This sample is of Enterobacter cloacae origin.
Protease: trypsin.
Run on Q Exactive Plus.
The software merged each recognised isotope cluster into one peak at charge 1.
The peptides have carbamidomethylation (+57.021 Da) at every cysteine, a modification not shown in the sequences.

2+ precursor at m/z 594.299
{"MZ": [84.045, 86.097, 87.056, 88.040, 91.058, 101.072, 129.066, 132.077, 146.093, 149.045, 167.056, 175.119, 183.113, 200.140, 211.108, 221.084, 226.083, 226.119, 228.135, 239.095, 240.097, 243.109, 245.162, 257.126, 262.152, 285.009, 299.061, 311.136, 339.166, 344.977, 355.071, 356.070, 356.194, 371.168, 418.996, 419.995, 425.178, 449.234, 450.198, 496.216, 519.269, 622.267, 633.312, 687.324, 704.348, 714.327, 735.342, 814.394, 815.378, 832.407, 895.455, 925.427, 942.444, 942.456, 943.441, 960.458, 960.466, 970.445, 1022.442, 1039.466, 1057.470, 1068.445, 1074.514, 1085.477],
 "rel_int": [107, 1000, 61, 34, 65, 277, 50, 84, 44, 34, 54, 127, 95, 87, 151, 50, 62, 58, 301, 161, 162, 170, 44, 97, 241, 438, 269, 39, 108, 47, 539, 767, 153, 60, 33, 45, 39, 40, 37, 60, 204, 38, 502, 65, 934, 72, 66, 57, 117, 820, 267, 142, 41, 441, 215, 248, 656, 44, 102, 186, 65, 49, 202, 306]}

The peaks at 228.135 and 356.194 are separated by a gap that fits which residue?
Delta = 128.059; match: glutamine (Q) (residue mass 128.059).

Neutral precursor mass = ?
In daltons, 1186.583, from (m/z − 1.00728) × 2.

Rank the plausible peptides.
INQQANAWSR [high, 99%]

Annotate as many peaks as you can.
m/z 86.097: L/I immonium
m/z 704.348: y6+
m/z 832.407: y7+
m/z 960.466: y8+
m/z 633.312: y5+
m/z 942.456: y8-H2O+
m/z 228.135: b2+
m/z 101.072: Q immonium
m/z 262.152: y2+
m/z 943.441: y8-NH3+
m/z 519.269: y4+
m/z 1074.514: y9+
m/z 243.109: int(NQ)
m/z 356.194: b3+
m/z 211.108: b2-NH3+
m/z 175.119: y1+
m/z 815.378: y7-NH3+
m/z 339.166: b3-NH3+
m/z 84.045: Q-NH3 immonium
m/z 257.126: int(QQ)
m/z 200.140: a2+
m/z 687.324: y6-NH3+
m/z 87.056: N immonium
m/z 371.168: int(NQQ)
m/z 814.394: y7-H2O+